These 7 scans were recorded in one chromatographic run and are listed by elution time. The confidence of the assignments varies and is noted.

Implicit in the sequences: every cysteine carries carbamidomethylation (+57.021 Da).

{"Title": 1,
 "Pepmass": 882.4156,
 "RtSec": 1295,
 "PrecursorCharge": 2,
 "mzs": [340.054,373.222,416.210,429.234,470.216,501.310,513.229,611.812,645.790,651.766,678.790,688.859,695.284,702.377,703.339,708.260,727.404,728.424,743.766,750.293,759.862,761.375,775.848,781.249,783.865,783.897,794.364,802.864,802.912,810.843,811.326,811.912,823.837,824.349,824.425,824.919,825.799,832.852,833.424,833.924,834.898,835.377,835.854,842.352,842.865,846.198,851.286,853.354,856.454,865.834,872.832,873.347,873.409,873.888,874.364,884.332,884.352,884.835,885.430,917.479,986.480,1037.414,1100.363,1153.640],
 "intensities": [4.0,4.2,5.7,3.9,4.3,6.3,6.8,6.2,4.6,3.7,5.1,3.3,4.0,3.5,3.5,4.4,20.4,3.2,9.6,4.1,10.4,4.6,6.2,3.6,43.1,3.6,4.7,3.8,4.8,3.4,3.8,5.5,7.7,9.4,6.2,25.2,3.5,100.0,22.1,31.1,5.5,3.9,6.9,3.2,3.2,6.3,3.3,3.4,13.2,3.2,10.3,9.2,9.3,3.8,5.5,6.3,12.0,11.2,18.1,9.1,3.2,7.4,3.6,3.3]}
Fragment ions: 373.222 (y3 +PTR), 501.310 (y4 +K), 727.404 (y6 +PE), 856.454 (y7 +E), 1153.640 (y10 +PTV), 759.862 (y13 2+ +PTS[Phospho]), 708.260 (b7), 1037.414 (b10 +TVE), 794.364 (y14-H2O 2+), 513.229 (b6-H3PO4), 833.424 (precursor-H3PO4 2+), 873.409 (precursor-H2O 2+), 873.888 (precursor-NH3 2+), 833.924 (precursor-H3PO4 2+ isotope)
Top hit: TGSPTS[Phospho]PTVEPEKPTR
Reliability: tentative
Competing matches: TGSPT[Phospho]SPTVEPEKPTR, speculative
The peaks do not settle the modification site.

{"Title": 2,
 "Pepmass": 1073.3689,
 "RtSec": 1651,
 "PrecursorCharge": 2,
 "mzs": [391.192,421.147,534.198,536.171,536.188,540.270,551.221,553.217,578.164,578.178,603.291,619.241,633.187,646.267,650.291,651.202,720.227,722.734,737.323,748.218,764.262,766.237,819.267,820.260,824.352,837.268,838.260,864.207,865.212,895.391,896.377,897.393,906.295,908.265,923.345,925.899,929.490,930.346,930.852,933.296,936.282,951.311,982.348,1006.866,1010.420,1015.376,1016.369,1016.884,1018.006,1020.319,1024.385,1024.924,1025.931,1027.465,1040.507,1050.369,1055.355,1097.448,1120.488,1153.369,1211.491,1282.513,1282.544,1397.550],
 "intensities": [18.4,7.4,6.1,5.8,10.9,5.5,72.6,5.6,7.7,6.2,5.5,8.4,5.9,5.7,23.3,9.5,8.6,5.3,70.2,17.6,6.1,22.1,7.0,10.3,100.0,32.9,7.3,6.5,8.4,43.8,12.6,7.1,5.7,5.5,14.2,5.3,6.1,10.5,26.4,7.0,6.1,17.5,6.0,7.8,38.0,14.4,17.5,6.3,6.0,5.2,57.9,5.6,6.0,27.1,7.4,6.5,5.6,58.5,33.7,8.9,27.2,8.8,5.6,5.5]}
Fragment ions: 391.192 (y3 +SER), 551.221 (y4 +C), 650.291 (y5 +V), 737.323 (y6 +S), 824.352 (y7 +S), 895.391 (y8 +A), 1010.420 (y9 +D), 1097.448 (y10 +S), 1211.491 (y11 +N), 1397.550 (y13 +DA), 864.207 (b7), 534.198 (y4-NH3), 930.346 (y17-H3PO4 2+), 421.147 (b4-H3PO4), 651.202 (b6-H3PO4), 766.237 (b7-H3PO4), 837.268 (b8-H3PO4), 951.311 (b9-H3PO4), 1153.369 (b11-H3PO4), 1024.385 (precursor-H3PO4 2+)
Top hit: GMYS[Phospho]DDDANSDASSVCSER
Reliability: firm
Modified residues: phosphorylation on S4 | Protein match: CLIP-associating protein 1 (CLASP1, Q7Z460) | Specificity: one end was not made by the enzyme

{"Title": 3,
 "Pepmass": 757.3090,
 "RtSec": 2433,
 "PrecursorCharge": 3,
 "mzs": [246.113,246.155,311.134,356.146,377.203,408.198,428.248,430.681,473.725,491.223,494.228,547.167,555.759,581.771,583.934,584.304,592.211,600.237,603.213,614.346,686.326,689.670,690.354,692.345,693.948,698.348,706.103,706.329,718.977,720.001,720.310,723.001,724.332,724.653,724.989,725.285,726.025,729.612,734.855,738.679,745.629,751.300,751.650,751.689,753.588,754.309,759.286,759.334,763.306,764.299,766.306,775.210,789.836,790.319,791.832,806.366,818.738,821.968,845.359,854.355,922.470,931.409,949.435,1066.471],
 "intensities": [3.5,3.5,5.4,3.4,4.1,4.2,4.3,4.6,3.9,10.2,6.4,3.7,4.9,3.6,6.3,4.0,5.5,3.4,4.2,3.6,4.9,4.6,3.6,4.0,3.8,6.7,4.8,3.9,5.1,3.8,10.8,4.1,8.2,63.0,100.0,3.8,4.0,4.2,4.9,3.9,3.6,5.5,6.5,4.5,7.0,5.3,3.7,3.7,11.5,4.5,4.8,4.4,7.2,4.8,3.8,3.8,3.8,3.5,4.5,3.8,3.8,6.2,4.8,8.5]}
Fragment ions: 592.211 (y4), 720.310 (y5 +K), 754.309 (y12 2+), 789.836 (y13 2+ +A), 854.355 (y14 2+ +E), 311.134 (b2 +YF), 763.306 (b6), 430.681 (b7 2+ +P), 494.228 (y4-H3PO4), 845.359 (y14-H2O 2+), 931.409 (y16-H3PO4 2+), 724.653 (precursor-H3PO4 3+), 751.300 (precursor-H2O 3+), 751.650 (precursor-NH3 3+), 356.146 (internal-PEE), 724.989 (precursor-H3PO4 3+ isotope)
Top hit: YFDHEAPFGPEEMKYSS[Phospho]R
Reliability: speculative
Competing matches: YFDHEAPFGPEEMKYS[Phospho]SR, speculative
The peaks do not settle the modification site.

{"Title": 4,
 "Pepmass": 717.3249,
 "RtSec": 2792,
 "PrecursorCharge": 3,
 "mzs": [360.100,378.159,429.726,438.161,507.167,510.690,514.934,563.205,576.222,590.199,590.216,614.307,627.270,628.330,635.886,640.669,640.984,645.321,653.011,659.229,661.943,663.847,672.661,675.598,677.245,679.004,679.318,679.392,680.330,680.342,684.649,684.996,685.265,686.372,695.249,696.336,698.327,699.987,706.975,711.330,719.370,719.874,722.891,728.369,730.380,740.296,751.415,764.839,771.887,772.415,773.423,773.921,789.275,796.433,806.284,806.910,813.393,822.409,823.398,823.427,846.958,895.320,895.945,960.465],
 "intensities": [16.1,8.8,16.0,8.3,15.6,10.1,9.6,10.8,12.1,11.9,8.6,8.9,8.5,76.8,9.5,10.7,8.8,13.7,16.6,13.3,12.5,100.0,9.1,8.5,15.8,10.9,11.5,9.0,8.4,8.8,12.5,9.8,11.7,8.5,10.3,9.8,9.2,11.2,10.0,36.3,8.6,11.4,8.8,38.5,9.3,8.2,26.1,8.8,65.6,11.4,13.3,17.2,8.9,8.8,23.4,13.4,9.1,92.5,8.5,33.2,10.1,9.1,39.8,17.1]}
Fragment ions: 751.415 (y6), 628.330 (y10 2+), 663.847 (y11 2+ +A), 728.369 (y12 2+ +E), 771.887 (y13 2+ +S), 822.409 (y14 2+ +T), 895.945 (y15 2+ +F), 960.465 (y16 2+ +E), 360.100 (b3 +DDE), 507.167 (b4 +F), 695.249 (b6 +TS), 895.320 (b8 +EA), 719.370 (y12-H2O 2+), 722.891 (y13-H3PO4 2+), 773.423 (y14-H3PO4 2+), 813.393 (y14-H2O 2+), 846.958 (y15-H3PO4 2+), 590.216 (b5-H2O), 677.245 (b6-H2O), 806.284 (b7-H2O), 711.330 (precursor-H2O 3+), 719.874 (y12-H2O 2+ isotope), 773.921 (y14-H3PO4 2+ isotope)
Top hit: DDEFTSEAPILT[Phospho]PPREPR
Reliability: good
Modified residues: phosphorylation on T12 | Protein match: Serine/threonine-protein kinase N2 (PKN2, Q16513) | Specificity: one end was not made by the enzyme

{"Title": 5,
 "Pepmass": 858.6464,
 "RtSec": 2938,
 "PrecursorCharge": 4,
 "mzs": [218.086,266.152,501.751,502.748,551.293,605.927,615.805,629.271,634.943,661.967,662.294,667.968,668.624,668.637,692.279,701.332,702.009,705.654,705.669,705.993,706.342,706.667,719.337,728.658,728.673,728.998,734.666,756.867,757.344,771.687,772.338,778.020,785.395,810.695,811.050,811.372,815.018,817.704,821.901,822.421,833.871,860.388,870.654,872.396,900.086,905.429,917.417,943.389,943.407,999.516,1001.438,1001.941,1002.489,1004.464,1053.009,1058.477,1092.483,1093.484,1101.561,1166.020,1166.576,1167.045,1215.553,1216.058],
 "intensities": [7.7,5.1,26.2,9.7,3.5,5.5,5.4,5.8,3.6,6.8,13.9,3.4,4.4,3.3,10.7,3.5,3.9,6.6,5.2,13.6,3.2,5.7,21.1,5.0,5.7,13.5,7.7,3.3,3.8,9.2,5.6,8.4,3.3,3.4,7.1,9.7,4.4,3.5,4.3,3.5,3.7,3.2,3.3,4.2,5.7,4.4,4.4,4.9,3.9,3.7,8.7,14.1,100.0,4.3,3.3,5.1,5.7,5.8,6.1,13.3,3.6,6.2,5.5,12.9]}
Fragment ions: no assignments
Top hit: none found

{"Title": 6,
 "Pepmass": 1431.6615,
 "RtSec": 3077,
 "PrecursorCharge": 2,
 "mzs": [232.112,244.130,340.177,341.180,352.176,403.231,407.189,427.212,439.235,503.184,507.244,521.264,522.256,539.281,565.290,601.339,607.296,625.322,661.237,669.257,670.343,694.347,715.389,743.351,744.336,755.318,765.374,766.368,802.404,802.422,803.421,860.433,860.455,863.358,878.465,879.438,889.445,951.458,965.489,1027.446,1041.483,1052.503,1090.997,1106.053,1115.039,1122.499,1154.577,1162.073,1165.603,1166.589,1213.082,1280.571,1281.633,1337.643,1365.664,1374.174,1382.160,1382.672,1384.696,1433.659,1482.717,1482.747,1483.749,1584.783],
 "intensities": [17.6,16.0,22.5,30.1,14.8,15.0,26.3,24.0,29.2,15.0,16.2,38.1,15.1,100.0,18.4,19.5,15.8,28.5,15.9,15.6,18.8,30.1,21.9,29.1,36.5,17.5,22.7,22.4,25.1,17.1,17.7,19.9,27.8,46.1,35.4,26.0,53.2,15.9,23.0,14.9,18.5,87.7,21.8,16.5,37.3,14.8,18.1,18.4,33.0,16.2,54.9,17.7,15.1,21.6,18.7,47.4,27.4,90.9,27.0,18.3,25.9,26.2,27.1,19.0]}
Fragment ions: 601.339 (y5), 715.389 (y6 +N), 802.422 (y7 +S), 889.445 (y8 +S), 1052.503 (y9 +Y), 1165.603 (y10 +I), 1482.747 (y13 +PGY), 863.358 (b8), 341.180 (b4-H3PO4), 539.281 (b6-H3PO4), 765.374 (b8-H3PO4), 878.465 (b9-H3PO4), 965.489 (b10-H3PO4), 1382.672 (precursor-H3PO4 2+), 625.322 (internal-PTPEIS), 803.421 (y7 isotope), 1483.749 (y13 isotope)
Top hit: S[Phospho]AISPTPEISSETPGYIYSSNFHAVK
Reliability: tentative
Competing matches: SAIS[Phospho]PTPEISSETPGYIYSSNFHAVK, speculative; SAISPT[Phospho]PEISSETPGYIYSSNFHAVK, speculative
The peaks do not settle the modification site.
Protein match: Sorbin and SH3 domain-containing protein 1 (SORBS1, Q9BX66)

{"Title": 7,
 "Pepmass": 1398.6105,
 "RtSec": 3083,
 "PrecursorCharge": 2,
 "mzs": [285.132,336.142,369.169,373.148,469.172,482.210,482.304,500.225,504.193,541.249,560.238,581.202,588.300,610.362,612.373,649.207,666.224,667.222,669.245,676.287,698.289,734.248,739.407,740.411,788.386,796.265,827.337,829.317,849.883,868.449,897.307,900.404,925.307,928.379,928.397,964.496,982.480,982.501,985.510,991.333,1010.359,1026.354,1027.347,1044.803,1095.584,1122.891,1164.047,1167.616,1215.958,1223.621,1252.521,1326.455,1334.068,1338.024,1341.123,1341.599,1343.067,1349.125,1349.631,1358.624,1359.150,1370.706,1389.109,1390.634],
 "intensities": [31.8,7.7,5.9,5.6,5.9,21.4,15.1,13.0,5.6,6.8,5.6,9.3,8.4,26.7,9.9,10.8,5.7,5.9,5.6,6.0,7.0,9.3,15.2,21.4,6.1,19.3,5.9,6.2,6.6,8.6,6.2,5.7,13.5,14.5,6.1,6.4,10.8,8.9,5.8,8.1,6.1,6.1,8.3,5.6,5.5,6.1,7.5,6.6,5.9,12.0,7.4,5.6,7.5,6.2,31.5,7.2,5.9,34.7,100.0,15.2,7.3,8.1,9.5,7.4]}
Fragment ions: 482.304 (y4), 610.362 (y5 +Q), 739.407 (y6 +E), 868.449 (y7 +E), 982.501 (y8 +N), 1095.584 (y9 +L), 1223.621 (y11 +GA), 1370.706 (y12 +F), 285.132 (b2 +HF), 500.225 (b4 +SQ), 667.222 (b5 +S[Phospho]), 796.265 (b6 +E), 925.307 (b7 +E), 1026.354 (b8 +T), 1326.455 (b11 +GNE), 964.496 (y8-H2O), 482.210 (b4-H2O), 649.207 (b5-H2O), 698.289 (b6-H3PO4), 827.337 (b7-H3PO4), 928.379 (b8-H3PO4), 897.307 (a7), 1349.125 (precursor-H3PO4 2+), 1389.109 (precursor-H2O 2+), 740.411 (y6 isotope), 1349.631 (precursor-H3PO4 2+ isotope)
Top hit: HFSQS[Phospho]EETGNEVFGALNEEQPLPR selected as M+1
Reliability: fair
Competing matches: HFS[Phospho]QSEETGNEVFGALNEEQPLPR selected as M+1, speculative
The peaks do not settle the modification site.
Protein match: Ral GTPase-activating protein subunit alpha-1 (RALGAPA1, Q6GYQ0)

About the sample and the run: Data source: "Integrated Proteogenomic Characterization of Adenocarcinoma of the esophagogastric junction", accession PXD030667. Sample from Homo sapiens. The digestion used trypsin. Note that the instrument was autoflex.